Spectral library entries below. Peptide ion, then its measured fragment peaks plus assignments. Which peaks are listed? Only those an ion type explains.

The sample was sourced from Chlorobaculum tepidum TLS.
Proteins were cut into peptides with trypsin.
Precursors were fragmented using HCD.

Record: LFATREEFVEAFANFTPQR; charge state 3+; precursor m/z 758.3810
233.165 37 a2
261.158 42 b2
383.203 28 y3-NH3
400.230 80 y3
424.221 29 b7^2
501.276 49 y4
648.346 34 y5
762.388 100 y6
833.427 85 y7
847.431 32 b7
976.480 71 b8-H2O
980.492 60 y8
994.501 70 b8
1093.562 31 b9
1180.568 56 y10
1222.609 28 b10
1293.644 42 b11
Probability: 99%

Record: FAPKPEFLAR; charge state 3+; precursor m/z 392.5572
191.118 32 a2
199.108 6 internal PE-CO
209.092 3 internal PE-H2O
219.113 6 b2
226.155 18 internal PK
227.103 12 internal PE
229.130 3 y2-NH3
233.165 2 internal FL-CO
246.156 6 y2
261.160 2 internal FL
262.152 1 b5-H2O^2
342.214 2 y3-NH3
359.240 6 y3
366.707 6 y6^2
374.171 9 internal PEF
422.241 1 y7-NH3^2
430.754 2 y7^2
487.255 3 internal PEFL
506.308 17 y4
558.294 1 internal PEFLA
617.342 2 y5-H2O
635.350 9 y5
715.379 5 y6-NH3
732.403 100 y6
860.498 5 y7
Probability: 99%